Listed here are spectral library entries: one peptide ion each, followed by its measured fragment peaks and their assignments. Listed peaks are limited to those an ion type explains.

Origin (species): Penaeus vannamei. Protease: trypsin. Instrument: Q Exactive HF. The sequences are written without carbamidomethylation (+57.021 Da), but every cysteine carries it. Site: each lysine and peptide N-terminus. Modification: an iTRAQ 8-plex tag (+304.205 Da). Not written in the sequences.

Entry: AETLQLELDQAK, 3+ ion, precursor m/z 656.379
101.0714(23) imm. Q
102.0553(16) imm. E
197.1284(12) int. TL-H2O
201.1237(7) int. LD-CO
215.1398(16) int. TL
225.1217(11) int. LE-H2O
229.1199(10) int. LD
242.1500(13) int. LQ
243.1332(28) int. LE
244.0930(12) int. DQ
305.2094(20) tag ion
357.1776(8) int. LDQ
371.1925(6) int. QLE
376.2472(29) b1
451.3161(100) y1
505.2902(28) b2
522.3533(57) y2
588.3284(28) b3-H2O
606.3380(59) b3
632.3973(7) y3-H2O
633.3867(23) y3-NH3
650.4136(19) y3
701.4157(10) b4-H2O
719.4225(41) b4
765.4388(31) y4
847.4816(94) b5
878.5273(16) y5
960.5649(20) b6
1007.5709(8) y6
1089.6104(30) b7
Est. probability: 99%